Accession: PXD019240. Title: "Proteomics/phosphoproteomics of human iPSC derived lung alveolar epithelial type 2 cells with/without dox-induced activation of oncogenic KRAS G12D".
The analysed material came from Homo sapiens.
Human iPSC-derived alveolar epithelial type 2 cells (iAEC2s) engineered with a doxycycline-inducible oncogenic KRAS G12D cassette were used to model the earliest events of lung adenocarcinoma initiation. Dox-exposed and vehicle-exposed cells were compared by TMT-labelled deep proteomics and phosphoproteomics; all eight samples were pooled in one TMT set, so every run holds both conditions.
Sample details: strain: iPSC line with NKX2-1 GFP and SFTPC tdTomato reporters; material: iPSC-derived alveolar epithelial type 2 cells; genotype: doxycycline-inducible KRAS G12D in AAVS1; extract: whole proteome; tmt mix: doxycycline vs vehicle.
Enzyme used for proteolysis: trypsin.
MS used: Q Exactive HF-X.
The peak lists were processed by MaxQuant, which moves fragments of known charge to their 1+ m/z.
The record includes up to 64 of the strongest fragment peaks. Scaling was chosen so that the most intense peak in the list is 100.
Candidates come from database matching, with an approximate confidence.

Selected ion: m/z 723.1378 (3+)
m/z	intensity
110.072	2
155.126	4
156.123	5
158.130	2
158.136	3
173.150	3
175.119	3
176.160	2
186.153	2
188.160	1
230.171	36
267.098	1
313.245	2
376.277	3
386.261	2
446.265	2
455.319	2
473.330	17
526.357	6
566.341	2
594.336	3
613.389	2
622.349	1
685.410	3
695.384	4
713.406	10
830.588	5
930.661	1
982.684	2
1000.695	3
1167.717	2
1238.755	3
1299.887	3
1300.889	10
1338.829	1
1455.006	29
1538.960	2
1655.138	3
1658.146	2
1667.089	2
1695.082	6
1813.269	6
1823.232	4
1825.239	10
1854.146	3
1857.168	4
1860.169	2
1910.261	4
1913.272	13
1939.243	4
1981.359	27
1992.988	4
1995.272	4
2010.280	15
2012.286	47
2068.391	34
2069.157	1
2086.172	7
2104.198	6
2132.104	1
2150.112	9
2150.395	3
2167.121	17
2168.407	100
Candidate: [+229.1629]-DISAPK[+229.1629]PGPLK[+229.1629]K[+229.1629] - very likely, 90%
Modified residues: a TMT 6/10/11-plex tag on the N-terminus, a TMT 6/10/11-plex tag on K6, a TMT 6/10/11-plex tag on K11 and a TMT 6/10/11-plex tag on K12; Formula: C89[13C]16H179N19[15N]4O24; Theoretical neutral mass: 2166.3912 Da; Mass error: +0.2 ppm; Share of listed intensity explained: 17%; Cleavages seen: 3 of 11; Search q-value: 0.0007; Organism: Homo sapiens; Neutral mass: 2166.392 Da
What each peak is: 230.17 = whole tag, 376.28 = y1+, 685.41 = a5+, 713.41 = b5+, 1000.70 = y5+, 1167.72 = b7+, 1455.01 = y7+